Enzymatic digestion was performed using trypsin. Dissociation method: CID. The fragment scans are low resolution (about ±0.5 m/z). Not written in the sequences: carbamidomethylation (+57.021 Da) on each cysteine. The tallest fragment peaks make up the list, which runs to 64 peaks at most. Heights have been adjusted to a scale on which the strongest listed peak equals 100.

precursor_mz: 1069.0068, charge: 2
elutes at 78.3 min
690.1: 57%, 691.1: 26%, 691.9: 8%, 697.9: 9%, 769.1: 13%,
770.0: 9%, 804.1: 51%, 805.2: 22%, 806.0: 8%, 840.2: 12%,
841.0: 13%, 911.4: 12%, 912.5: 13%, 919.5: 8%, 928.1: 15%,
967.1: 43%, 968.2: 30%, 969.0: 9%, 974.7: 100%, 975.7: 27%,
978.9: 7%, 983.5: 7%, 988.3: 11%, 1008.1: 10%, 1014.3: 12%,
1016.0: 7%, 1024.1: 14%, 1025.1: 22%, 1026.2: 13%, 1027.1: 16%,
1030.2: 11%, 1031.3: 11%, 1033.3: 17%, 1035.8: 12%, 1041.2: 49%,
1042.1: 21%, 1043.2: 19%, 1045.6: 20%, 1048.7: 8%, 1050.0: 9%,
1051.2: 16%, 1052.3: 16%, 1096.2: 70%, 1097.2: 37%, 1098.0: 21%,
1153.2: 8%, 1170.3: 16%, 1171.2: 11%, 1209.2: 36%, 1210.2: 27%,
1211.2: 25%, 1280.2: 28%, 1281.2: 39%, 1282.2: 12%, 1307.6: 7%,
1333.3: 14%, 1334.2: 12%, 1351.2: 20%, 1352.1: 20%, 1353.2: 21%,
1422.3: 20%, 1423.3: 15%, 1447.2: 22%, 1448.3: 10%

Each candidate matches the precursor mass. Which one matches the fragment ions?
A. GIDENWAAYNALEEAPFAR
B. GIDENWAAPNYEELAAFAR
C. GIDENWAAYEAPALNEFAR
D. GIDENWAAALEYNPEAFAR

Which one? D, GIDENWAAALEYNPEAFAR. Matching the b and y ions to the spectrum gives 7 for A, 5 for B, 6 for C and 14 for D.

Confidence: 0.99
Matched peaks: 690.1 is y6 | 804.1 is y7 | 967.1 is y8 | 1096.2 is y9 | 1209.2 is y10 | 1280.2 is y11 | 1351.2 is y12 | 1422.3 is y13 | 983.5 is y17(2+) | 928.1 is b9 | 1041.2 is b10 | 1170.3 is b11 | 1333.3 is b12 | 1447.2 is b13 | 697.9 is b6-NH3 | 769.1 is b7-NH3 | 840.2 is b8-NH3 | 1024.1 is b10-NH3 | 1153.2 is b11-NH3 | 691.1 is y6 iso1 | 805.2 is y7 iso1 | 968.2 is y8 iso1 | 1042.1 is b10 iso1 | 1097.2 is y9 iso1 | 1171.2 is b11 iso1 | 1210.2 is y10 iso1 | 1334.2 is b12 iso1 | 1352.1 is y12 iso1 | 1423.3 is y13 iso1 | 1448.3 is b13 iso1